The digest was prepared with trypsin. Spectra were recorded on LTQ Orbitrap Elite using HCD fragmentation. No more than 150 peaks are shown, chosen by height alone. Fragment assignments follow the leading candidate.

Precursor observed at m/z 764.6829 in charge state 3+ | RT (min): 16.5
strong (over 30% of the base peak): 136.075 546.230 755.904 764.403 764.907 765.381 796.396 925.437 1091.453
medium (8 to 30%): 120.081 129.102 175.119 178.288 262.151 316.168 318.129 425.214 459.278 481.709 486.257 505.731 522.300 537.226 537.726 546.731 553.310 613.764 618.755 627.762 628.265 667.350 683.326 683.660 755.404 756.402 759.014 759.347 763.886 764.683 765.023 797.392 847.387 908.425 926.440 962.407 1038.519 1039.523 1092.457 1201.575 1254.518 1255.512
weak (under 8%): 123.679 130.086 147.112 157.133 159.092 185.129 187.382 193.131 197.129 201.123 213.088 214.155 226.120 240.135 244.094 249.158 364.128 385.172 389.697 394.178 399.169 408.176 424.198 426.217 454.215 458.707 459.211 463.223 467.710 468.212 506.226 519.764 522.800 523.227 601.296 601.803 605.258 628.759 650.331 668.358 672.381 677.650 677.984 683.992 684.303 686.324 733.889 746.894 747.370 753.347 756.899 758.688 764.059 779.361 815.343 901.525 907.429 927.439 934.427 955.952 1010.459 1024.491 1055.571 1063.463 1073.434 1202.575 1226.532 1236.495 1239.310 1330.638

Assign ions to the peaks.
- 175.119: y1 +R
- 262.151: y2 +S
- 425.214: y3 +Y
- 553.310: y4 +K
- 667.350: y5 +N
- 796.396: y6 +E
- 925.437: y7 +E
- 463.223: y7^2
- 1038.519: y8 +I
- 519.764: y8^2
- 1201.575: y9 +Y
- 601.296: y9^2
- 1330.638: y10 +E
- 955.952: y15^2
- 1024.491: y16^2 +H
- 683.326: y16^3
- 815.343: b7
- 408.176: b7^2
- 962.407: b8 +F
- 481.709: b8^2
- 1091.453: b9 +E
- 546.230: b9^2
- 1254.518: b10 +Y
- 627.762: b10^2
- 684.303: b11^2 +I
- 650.331: y5-NH3
- 779.361: y6-NH3
- 389.697: y6-H2O^2
- 907.429: y7-H2O
- 454.215: y7-H2O^2
- 364.128: b3-H2O
- 318.129: b6-NH3^2
- 399.169: b7-H2O^2
- 1073.434: b9-H2O
- 537.226: b9-H2O^2
- 618.755: b10-H2O^2
- 1063.463: a9
- 764.683: parent^3
- 244.094: int. EN
- 120.081: imm(F)
- 136.075: imm(Y)
- 426.217: y3 13C
- 537.726: b9-H2O^2 13C
- 546.731: b9^2 13C
- 601.803: y9^2 13C
- 628.265: b10^2 13C
- 668.358: y5 13C
- 683.660: y16^3 13C
- 683.992: y16^3 13C2
- 765.023: parent^3 13C
- 797.392: y6 13C
- 926.440: y7 13C
- 927.439: y7 13C2
- 1039.523: y8 13C
- 1092.457: b9 13C
- 1202.575: y9 13C
- 1255.512: b10 13C

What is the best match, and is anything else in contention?
EDHGRGYFEYIEENKYSR (99%)